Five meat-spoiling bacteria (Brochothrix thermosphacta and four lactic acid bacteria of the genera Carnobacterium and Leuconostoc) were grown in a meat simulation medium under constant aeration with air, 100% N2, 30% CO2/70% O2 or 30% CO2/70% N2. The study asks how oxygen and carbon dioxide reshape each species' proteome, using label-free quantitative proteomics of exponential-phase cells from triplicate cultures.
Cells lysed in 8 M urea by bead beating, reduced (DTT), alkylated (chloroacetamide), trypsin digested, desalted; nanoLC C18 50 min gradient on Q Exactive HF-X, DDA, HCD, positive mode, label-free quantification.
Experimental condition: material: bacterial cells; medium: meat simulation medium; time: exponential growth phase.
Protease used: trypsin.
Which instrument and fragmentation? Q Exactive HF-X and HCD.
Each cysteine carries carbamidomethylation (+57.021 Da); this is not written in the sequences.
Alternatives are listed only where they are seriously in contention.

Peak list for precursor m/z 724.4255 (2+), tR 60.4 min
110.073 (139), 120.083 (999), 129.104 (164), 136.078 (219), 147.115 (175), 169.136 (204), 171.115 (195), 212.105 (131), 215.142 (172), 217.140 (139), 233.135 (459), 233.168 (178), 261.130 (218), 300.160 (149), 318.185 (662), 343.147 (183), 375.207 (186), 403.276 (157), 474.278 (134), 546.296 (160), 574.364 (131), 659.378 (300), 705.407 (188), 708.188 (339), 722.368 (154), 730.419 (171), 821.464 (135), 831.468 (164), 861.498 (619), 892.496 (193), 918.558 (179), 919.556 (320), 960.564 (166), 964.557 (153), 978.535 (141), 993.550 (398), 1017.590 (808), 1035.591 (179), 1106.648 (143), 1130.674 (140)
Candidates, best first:
- IGFIGVGVMGASIVK - 0.90
PTMs: none
Mass error: +6.6 ppm
Bond coverage: 8 of 14
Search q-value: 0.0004
Protein's organism: Carnobacterium maltaromaticum
Observed mass: 1446.836 Da
Order not fixed by the main ion series: I1-G2, G7-V8, G10-V14
Peak labels:
110.073 139 n/a
120.083 999 imm. F
129.104 164 y1-H2O
136.078 219 n/a
147.115 175 y1
169.136 204 n/a
171.115 195 b2
212.105 131 n/a
215.142 172 n/a
217.140 139 n/a
233.135 459 n/a
233.168 178 n/a
261.130 218 n/a
300.160 149 n/a
318.185 662 b3
343.147 183 n/a
375.207 186 int. GFIG
403.276 157 n/a
474.278 134 n/a
546.296 160 n/a
574.364 131 y6
659.378 300 y14-NH3^2
705.407 188 y7
708.188 339 n/a
722.368 154 n/a
730.419 171 n/a
821.464 135 n/a
831.468 164 n/a
861.498 619 y9
892.496 193 n/a
918.558 179 n/a
919.556 320 n/a
960.564 166 y10
964.557 153 n/a
978.535 141 n/a
993.550 398 n/a
1017.590 808 y11
1035.591 179 n/a
1106.648 143 n/a
1130.674 140 y12
Likely interfering peptide: M(+15.99)LADIAVHDAAAFTALAEQAK (3+, m/z 725.04): 261.130: b2; 546.296: y5; 730.419: y7; 831.468: y8; 978.535: y9